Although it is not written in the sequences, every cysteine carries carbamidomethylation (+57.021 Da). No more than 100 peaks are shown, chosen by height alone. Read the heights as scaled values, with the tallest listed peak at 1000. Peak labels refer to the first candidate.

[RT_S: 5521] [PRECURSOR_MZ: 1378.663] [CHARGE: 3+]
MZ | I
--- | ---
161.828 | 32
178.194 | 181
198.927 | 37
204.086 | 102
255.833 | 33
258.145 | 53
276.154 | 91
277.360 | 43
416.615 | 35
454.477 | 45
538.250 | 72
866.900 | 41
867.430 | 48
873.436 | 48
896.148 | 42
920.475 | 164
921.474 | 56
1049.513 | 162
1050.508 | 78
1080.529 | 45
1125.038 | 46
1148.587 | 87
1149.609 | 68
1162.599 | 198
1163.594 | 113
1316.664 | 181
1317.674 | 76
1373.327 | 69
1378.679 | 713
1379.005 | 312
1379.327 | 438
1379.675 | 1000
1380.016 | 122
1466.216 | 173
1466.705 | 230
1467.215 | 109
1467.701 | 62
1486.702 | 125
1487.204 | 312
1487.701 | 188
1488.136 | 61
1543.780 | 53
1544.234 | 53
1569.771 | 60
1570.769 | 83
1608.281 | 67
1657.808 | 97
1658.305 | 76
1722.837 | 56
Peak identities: 276.154: y2 +EK | 538.250: y4 +FD | 1148.587: y10 | 1316.664: y12 +PA | 1486.702: y28(2+) | 920.475: b8 | 1049.513: b9 +E | 1162.599: b10 +L | 866.900: b15(2+) | 258.145: y2-H2O | 921.474: b8 M+1 | 1050.508: b9 M+1 | 1163.594: b10 M+1 | 1317.674: y12 M+1 | 1487.204: y28(2+) M+1 | 1487.701: y28(2+) M+2
Top hit: LSAEYEKVELPSEEQVSGSQGPSEEKPAPLATEVFDEK (low)
Precursor neutral mass: 4132.967 Da

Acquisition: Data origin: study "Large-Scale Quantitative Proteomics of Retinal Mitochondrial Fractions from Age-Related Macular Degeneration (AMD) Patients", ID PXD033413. Sample from Homo sapiens. Sample conditions: material: retinal pigment epithelium, organelle-enriched fraction; clinical group: early AMD (Minnesota Grading System stage 2). The enzyme used for digestion was trypsin. Acquisition was done on Orbitrap Fusion Lumos.